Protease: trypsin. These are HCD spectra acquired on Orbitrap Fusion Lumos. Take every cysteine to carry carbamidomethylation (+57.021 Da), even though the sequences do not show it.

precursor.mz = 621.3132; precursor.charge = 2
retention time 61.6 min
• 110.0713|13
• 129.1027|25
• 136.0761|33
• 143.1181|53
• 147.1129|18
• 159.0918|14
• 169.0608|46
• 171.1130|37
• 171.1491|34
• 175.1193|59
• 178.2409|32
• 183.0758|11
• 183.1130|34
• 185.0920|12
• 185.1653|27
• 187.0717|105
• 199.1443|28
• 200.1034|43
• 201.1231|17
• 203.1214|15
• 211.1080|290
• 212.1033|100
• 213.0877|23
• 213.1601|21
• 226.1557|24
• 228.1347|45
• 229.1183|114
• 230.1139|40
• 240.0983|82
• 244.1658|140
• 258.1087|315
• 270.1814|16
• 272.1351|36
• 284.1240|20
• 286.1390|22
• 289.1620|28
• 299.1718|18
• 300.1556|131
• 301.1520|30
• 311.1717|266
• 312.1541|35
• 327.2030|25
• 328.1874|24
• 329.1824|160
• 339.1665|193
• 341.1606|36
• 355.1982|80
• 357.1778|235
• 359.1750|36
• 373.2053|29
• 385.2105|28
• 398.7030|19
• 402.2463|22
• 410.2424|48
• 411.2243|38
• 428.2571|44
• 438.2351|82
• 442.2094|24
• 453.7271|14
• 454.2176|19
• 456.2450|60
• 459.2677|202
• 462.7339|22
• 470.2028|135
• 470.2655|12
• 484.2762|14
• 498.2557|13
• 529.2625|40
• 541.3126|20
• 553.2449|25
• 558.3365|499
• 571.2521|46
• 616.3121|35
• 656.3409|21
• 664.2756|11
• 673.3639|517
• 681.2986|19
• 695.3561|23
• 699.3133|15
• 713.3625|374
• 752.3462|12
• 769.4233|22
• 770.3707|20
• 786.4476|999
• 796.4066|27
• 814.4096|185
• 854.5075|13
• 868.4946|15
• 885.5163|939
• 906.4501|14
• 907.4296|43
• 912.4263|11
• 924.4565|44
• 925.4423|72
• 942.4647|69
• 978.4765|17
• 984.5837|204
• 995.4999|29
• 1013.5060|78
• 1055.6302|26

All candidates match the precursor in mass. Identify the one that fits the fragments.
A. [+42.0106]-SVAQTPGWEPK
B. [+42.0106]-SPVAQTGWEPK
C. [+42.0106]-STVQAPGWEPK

Chosen: A ([+42.0106]-SVAQTPGWEPK).

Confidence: confident, 99%
Identified fragments: y(1)+ +K at 147.1129, y(2)+ +P at 244.1658, y(3)+ +E at 373.2053, y(5)+ +GW at 616.3121, y(6)+ +P at 713.3625, y(7)+ +T at 814.4096, y(8)+ +Q at 942.4647, y(9)+ +A at 1013.5060, b(2)+ +[+42.0106]-SV at 229.1183, b(3)+ +A at 300.1556, b(5)+ +QT at 529.2625, y(1)-H2O+ at 129.1027, y(2)-H2O+ at 226.1557, y(3)-H2O+ at 355.1982, y(6)-H2O+ at 695.3561, y(7)-H2O+ at 796.4066, y(7)-H2O++ at 398.7030, y(8)-H2O+ at 924.4565, y(8)-NH3+ at 925.4423, y(8)-H2O++ at 462.7339, y(9)-H2O+ at 995.4999, y(9)-H2O++ at 498.2557, b(2)-H2O+ at 211.1080, a(2)+ at 201.1231, int. VAQ at 299.1718, int. AQT at 301.1520, int. PGW at 341.1606, int. TPGW at 442.2094, int. PGWE at 470.2028, W immonium at 159.0918